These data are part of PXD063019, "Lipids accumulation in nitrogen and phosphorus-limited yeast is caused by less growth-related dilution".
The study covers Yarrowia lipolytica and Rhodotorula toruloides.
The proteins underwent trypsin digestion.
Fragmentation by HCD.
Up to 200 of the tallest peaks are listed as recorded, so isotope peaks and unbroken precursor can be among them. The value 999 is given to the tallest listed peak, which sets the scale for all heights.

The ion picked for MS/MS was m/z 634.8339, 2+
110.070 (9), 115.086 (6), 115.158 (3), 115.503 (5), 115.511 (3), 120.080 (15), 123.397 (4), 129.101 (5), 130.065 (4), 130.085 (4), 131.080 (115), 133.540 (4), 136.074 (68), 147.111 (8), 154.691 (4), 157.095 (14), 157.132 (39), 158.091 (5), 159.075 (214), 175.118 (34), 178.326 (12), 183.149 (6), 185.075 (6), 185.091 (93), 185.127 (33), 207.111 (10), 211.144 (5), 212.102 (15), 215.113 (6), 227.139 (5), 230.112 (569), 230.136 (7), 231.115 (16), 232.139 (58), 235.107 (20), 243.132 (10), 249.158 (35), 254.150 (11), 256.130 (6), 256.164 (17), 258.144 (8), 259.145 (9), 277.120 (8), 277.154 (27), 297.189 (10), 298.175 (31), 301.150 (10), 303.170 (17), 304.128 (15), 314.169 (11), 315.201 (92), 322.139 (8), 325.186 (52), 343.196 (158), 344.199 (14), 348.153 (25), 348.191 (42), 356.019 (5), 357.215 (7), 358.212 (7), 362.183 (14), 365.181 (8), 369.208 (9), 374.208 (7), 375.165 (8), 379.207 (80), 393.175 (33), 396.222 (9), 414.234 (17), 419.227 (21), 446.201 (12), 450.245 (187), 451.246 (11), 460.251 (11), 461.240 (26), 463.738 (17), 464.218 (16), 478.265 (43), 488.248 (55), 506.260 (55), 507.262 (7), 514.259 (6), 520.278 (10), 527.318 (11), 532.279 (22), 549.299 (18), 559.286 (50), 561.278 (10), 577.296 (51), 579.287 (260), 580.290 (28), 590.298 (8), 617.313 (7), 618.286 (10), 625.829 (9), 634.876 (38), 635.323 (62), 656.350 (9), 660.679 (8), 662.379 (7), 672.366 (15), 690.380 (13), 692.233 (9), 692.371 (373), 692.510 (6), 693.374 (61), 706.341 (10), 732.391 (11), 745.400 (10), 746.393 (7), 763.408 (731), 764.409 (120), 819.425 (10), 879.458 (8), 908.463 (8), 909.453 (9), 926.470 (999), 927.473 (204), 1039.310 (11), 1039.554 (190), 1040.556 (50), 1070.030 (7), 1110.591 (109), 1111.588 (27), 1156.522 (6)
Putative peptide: SAALYALEAFGR
Match confidence: secure, 99%
Close rivals: -
Modified residues: none
Formula: C58H89N15O17
Theoretical neutral mass: 1267.6561 Da
Mass error: -2.2 ppm
Explained intensity: 88%
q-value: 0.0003
Neutral mass: 1267.653 Da
Order taken from the database: S1-A2
Matched peaks:
120.080 → immonium F
131.080 → a2
136.074 → immonium Y
157.132 → int AL-CO
158.091 → y1-NH3
159.075 → b2
175.118 → y1
185.127 → int AL
207.111 → int YA-CO
212.102 → b3-H2O
215.113 → y2-NH3
230.112 → b3
231.115 → b3 isotope
232.139 → y2
235.107 → int YA
243.132 → int LE
249.158 → int LY-CO
256.164 → int AAL
277.154 → int LY
314.169 → int ALE
315.201 → a4
325.186 → b4-H2O
343.196 → b4
344.199 → b4 isotope
348.153 → int EAF
348.191 → int ALY
362.183 → y3-NH3
379.207 → y3
419.227 → int AALY
450.245 → y4
451.246 → y4 isotope
461.240 → int LEAF
463.738 → y8 2+
478.265 → a5
488.248 → b5-H2O
506.260 → b5
507.262 → b5 isotope
520.278 → y9 2+
549.299 → a6
559.286 → b6-H2O
561.278 → y5-H2O
577.296 → b6
579.287 → y5
580.290 → y5 isotope
625.829 → p-H2O 2+
672.366 → b7-H2O
690.380 → b7
692.371 → y6
693.374 → y6 isotope
745.400 → y7-H2O
763.408 → y7
764.409 → y7 isotope
819.425 → b8
908.463 → y8-H2O
926.470 → y8
927.473 → y8 isotope
1039.554 → y9
1040.556 → y9 isotope
1110.591 → y10
1111.588 → y10 isotope